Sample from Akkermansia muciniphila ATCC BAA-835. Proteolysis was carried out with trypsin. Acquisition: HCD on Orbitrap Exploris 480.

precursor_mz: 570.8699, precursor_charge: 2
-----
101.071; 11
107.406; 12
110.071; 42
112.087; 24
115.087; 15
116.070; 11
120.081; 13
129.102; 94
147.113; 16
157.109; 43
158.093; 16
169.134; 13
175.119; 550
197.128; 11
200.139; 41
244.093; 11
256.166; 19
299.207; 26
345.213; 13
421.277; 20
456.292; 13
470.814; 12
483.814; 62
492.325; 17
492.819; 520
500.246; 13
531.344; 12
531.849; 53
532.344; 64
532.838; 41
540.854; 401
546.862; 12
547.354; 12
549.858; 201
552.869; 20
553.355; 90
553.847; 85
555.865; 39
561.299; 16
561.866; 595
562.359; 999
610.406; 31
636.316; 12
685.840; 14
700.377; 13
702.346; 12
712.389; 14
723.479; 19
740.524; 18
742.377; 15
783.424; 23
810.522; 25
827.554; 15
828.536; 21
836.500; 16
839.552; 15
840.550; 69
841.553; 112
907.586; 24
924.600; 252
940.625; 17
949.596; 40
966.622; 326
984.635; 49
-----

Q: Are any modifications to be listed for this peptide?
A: None.

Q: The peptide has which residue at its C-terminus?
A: The residue is arginine (R).

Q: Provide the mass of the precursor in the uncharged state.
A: 1139.725 Da = 2 × (m/z − 1.00728).

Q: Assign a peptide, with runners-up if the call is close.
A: RVLQILSRR, probability 0.95

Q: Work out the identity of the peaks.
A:
p-NH3^2 562.359
p-H2O^2 561.866
y1 175.119
y8^2 492.819
b8 966.622
b8^2 483.814
y8 984.635
y1-H2O 157.109
b8-NH3 949.596
b5 610.406
b7 810.522
imm. R-NH3 112.087
b6 723.479
y1-NH3 158.093
y4 531.344
imm. Q 101.071